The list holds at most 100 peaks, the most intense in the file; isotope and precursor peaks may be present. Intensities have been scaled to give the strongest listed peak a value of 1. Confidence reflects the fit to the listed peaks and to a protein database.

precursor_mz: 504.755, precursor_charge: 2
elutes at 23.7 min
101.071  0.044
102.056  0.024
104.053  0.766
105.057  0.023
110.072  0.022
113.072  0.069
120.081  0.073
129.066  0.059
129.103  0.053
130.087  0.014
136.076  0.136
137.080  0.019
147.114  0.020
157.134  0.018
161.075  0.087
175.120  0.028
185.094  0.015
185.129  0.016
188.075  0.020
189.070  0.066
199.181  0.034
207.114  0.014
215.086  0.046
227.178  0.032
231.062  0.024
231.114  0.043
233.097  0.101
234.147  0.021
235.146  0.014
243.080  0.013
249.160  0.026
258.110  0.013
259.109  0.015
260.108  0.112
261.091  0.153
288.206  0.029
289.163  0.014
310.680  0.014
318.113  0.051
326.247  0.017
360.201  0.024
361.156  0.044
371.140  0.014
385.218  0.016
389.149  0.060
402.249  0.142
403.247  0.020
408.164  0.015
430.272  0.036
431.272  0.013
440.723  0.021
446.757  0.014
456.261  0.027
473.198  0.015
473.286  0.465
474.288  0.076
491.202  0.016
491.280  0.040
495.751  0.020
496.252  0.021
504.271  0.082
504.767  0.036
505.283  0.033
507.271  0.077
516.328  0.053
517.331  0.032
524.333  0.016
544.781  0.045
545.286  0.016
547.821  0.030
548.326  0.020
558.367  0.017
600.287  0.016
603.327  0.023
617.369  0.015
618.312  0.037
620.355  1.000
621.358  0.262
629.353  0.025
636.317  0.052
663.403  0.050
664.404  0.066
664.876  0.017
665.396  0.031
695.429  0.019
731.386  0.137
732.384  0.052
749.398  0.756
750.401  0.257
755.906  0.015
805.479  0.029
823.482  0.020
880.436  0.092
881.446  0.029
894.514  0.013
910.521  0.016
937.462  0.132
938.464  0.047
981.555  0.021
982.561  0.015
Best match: AGMEFANRL 99%
Modified residues: none
Chemical formula: C43H69N13O13S
Theoretical neutral mass: 1007.4859 Da
Matched intensity: 74%
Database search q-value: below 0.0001
Order taken from the database: R8-L9
Fragment ions: 101.071 (a2), 102.056 (E immonium), 104.053 (M immonium), 105.057 (M immonium M+1), 120.081 (F immonium), 129.066 (b2), 161.075 (int. GM-CO), 189.070 (int. GM), 233.097 (int. ME-CO), 243.080 (int. ME-H2O), 260.108 (b3), 261.091 (int. ME), 288.206 (y2), 310.680 (y5++), 318.113 (int. GME), 361.156 (a4), 371.140 (b4-H2O), 385.218 (y3-NH3), 389.149 (b4), 402.249 (y3), 408.164 (int. MEF), 440.723 (y7++), 456.261 (y4-NH3), 473.286 (y4), 474.288 (y4 M+1), 495.751 (parent-H2O++), 496.252 (parent-H2O++ M+1), 603.327 (y5-NH3), 620.355 (y5), 621.358 (y5 M+1), 731.386 (y6-H2O), 732.384 (y6-H2O M+1), 749.398 (y6), 750.401 (y6 M+1), 880.436 (y7), 881.446 (y7 M+1), 937.462 (y8), 938.464 (y8 M+1)
Likely also present: LLVYQAAYLASQHKPVSK, 4+, precursor 504.79. Ions: 147.114 (y1), 227.178 (b2), 234.147 (y2), 326.247 (b3), 430.272 (y4), 558.367 (y5), 617.369 (b5), 823.482 (y7), 910.521 (y8), 981.555 (y9)

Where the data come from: The sample analysed here came from Acididesulfobacillus acetoxydans. Experimental condition: strain: DSM 29876; material: cells; medium: anoxic basal medium with glycerol and yeast extract; time: mid-exponential phase; treatment: nitrate as electron acceptor (20 mM nitrate). The peptides result from digestion with trypsin. Instrument: Orbitrap Exploris 480; fragmentation: HCD.